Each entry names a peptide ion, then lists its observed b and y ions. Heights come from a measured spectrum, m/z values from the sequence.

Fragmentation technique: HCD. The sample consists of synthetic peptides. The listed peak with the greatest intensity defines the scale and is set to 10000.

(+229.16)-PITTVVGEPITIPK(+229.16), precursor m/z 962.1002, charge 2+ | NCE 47
> 473.328=10000 [y2]
> 642.402=5200 [b4]
> 440.307=4199 [b2]
> 541.355=3799 [b3]
> 741.471=3101 [b5]
> 376.276=2800 [y1]
> 840.539=1300 [b6]
> 897.561=1300 [b7]
> 1026.603=1000 [b8]
> 327.223=600 [b1]
> 586.413=300 [y3]
> 641.403=300 [y10(2+)]
> 687.460=200 [y4]

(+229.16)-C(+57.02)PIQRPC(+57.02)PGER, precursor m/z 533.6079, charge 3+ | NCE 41
> 175.119=10000 [y1]
> 390.201=6040 [b1]
> 715.319=5850 [y6]
> 605.311=2830 [y10(2+)]
> 458.236=2264 [y4]
> 600.338=2264 [b3]
> 712.852=1510 [b10(2+)]
> 571.294=1321 [b7(2+)]
> 442.752=1132 [b5(2+)]
> 648.331=1132 [b9(2+)]
> 728.396=944 [b4]
> 618.266=755 [y5]
> 358.163=566 [y6(2+)]
> 487.254=566 [b2]
> 436.214=189 [y7(2+)]

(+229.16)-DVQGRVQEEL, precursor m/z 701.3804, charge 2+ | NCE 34
> 345.197=10000 [b1]
> 635.833=7002 [b9(2+)]
> 393.227=5498 [b5(2+)]
> 571.312=5498 [b8(2+)]
> 572.324=4199 [b3]
> 1057.564=3899 [y9]
> 444.266=3799 [b2]
> 506.790=2400 [b7(2+)]
> 132.102=1500 [y1]
> 629.346=1200 [b4]
> 830.437=1200 [y7]
> 958.495=1200 [y8]
> 442.761=1000 [b6(2+)]
> 261.145=400 [y2]
> 518.246=400 [y4]
> 785.447=300 [b5]
> 390.187=200 [y3]
> 773.415=200 [y6]
> 884.515=200 [b6]
> 1012.574=200 [b7]
> 1141.616=100 [b8]

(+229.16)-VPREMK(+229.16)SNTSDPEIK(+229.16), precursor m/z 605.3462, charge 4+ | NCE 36
> 568.643=10000 [b11(3+)]
> 715.455=3501 [y4]
> 376.276=1700 [y1]
> 489.360=1700 [y2]
> 852.461=1400 [b11(2+)]
> 358.231=800 [y4(2+)]
> 618.402=700 [y3]
> 644.008=700 [b13(3+)]
> 329.239=400 [b1]
> 600.370=400 [b6(2+)]
> 530.301=200 [b10(3+)]
> 681.703=200 [b14(3+)]
> 830.482=200 [y5]
> 501.290=100 [b9(3+)]
> 600.994=100 [b12(3+)]
> 794.948=100 [b10(2+)]
> 965.509=100 [b13(2+)]

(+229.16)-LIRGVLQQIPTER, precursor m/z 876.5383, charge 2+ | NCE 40
> 175.119=10000 [y1]
> 569.369=8999 [b8(2+)]
> 343.254=5498 [b1]
> 502.262=4600 [y4]
> 1137.731=4099 [b8]
> 1140.637=3999 [y10]
> 1009.672=2900 [b7]
> 505.340=2700 [b7(2+)]
> 1577.958=2400 [b12]
> 625.911=2100 [b9(2+)]
> 456.338=1899 [b2]
> 1250.815=1899 [b9]
> 612.439=1700 [b3]
> 984.547=1300 [y8]
> 881.613=1100 [b6]
> 615.346=1000 [y5]
> 304.162=900 [y2]
> 789.482=900 [b12(2+)]
> 871.463=800 [y7]
> 743.405=600 [y6]
> 1083.616=600 [y9]
> 705.415=400 [y12(2+)]
> 405.209=300 [y3]
> 441.310=300 [b6(2+)]
> 648.873=300 [y11(2+)]
> 674.437=300 [b10(2+)]
> 768.529=300 [b5]
> 724.961=200 [b11(2+)]

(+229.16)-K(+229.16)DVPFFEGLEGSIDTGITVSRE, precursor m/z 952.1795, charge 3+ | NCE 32
> 689.892=10000 [b8(2+)]
> 810.956=8901 [b10(2+)]
> 1234.627=7300 [y12]
> 661.381=6802 [b7(2+)]
> 351.731=5698 [b2(2+)]
> 746.434=5698 [b9(2+)]
> 977.490=5298 [y9]
> 523.326=4500 [b5(2+)]
> 862.463=3701 [y8]
> 1363.670=3601 [y13]
> 596.860=3301 [b6(2+)]
> 401.265=3101 [b3(2+)]
> 839.466=3101 [b11(2+)]
> 702.455=2900 [b2]
> 882.982=2600 [b12(2+)]
> 801.523=2400 [b3]
> 591.310=2100 [y5]
> 1090.574=2000 [y10]
> 997.038=1899 [b14(2+)]
> 449.792=1801 [b4(2+)]
> 1177.606=1700 [y11]
> 761.415=1600 [y7]
> 587.428=1200 [b1]
> 391.194=1000 [y3]

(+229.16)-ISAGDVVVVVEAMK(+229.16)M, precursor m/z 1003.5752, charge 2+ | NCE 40
> 673.372=10000 [b5]
> 343.254=5400 [b1]
> 772.440=3999 [b6]
> 871.509=3501 [b7]
> 430.286=3301 [b2]
> 507.316=2700 [y2]
> 970.577=2300 [b8]
> 709.394=1899 [y4]
> 638.357=1500 [y3]
> 501.323=1200 [b3]
> 1069.646=1200 [b9]
> 558.345=900 [b4]
> 838.436=900 [y5]
> 937.505=900 [y6]
> 1036.573=600 [y7]
> 1135.642=400 [y8]
> 1168.714=400 [b10]
> 1297.756=300 [b11]
> 1234.710=200 [y9]
> 1368.794=100 [b12]

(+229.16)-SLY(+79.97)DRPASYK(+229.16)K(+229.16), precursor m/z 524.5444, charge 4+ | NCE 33
> 436.612=10000 [y7(3+)]
> 576.363=6001 [y6(2+)]
> 472.726=5200 [b5(2+)]
> 492.318=2200 [y4(2+)]
> 788.343=1000 [b4]
> 448.802=800 [y3(2+)]
> 527.837=800 [y5(2+)]
> 384.578=700 [y6(3+)]
> 430.286=500 [b2]
> 317.202=300 [b1]
> 593.658=300 [y10(3+)]
> 673.316=300 [b3]
> 367.270=200 [y2(2+)]
> 376.276=200 [y1]
> 474.954=200 [y8(3+)]
> 555.964=200 [y9(3+)]
> 556.771=200 [b7(2+)]
> 573.967=200 [b10(3+)]

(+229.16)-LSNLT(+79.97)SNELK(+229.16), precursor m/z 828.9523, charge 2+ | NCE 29
> 819.477=10000 [y5]
> 376.276=5400 [y1]
> 343.254=4500 [b1]
> 489.360=3201 [y2]
> 657.413=2600 [b4]
> 544.329=1899 [b3]
> 430.286=1600 [b2]
> 732.445=1300 [y4]
> 618.402=900 [y3]
> 1168.545=600 [b8]
> 1281.629=600 [b9]
> 1314.650=600 [y9]
> 1227.618=300 [y8]
> 838.427=200 [b5]
> 1039.502=200 [b7]
> 1113.575=200 [y7]

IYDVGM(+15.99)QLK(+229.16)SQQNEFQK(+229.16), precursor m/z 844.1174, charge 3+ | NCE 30
> 376.276=10000 [y1]
> 392.182=7998 [b3]
> 651.403=6001 [y3]
> 797.951=6001 [y9(2+)]
> 1020.551=6001 [y13(2+)]
> 504.334=3999 [y2]
> 780.445=3999 [y4]
> 894.488=3999 [y5]
> 918.523=3999 [y11(2+)]
> 1237.637=3999 [y8]
> 854.493=2000 [y10(2+)]
> 1022.547=2000 [y6]
> 1127.599=2000 [y15(2+)]

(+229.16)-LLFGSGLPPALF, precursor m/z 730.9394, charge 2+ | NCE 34
> 544.313=10000 [y5]
> 917.566=8301 [b7]
> 804.482=5298 [b6]
> 279.170=1500 [y2]
> 456.338=1300 [b2]
> 447.260=1200 [y4]
> 343.254=900 [b1]
> 603.407=800 [b3]
> 747.460=600 [b5]
> 166.086=400 [y1]
> 660.428=400 [b4]
> 1182.708=400 [b10]
> 1014.619=100 [b8]

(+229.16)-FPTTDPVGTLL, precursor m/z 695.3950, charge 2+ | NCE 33
> 791.414=10000 [b5]
> 245.186=2000 [y2]
> 987.535=1899 [b7]
> 377.239=1300 [b1]
> 1145.604=1100 [b9]
> 1044.556=1000 [b8]
> 676.387=800 [b4]
> 575.339=500 [b3]
> 888.466=500 [b6]
> 599.376=300 [y6]
> 132.102=200 [y1]
> 714.403=200 [y7]
> 403.255=100 [y4]

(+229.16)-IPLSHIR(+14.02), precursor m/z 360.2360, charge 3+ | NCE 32
> 343.254=10000 [b1]
> 526.310=2700 [y4]
> 302.219=2100 [y2]
> 220.142=1700 [y3(2+)]
> 439.278=1500 [y3]
> 189.135=1400 [y1]
> 553.391=1000 [b3]
> 263.658=500 [y4(2+)]
> 440.307=500 [b2]
> 640.423=500 [b4]
> 639.394=400 [y5]
> 368.727=200 [y6(2+)]
> 736.446=100 [y6]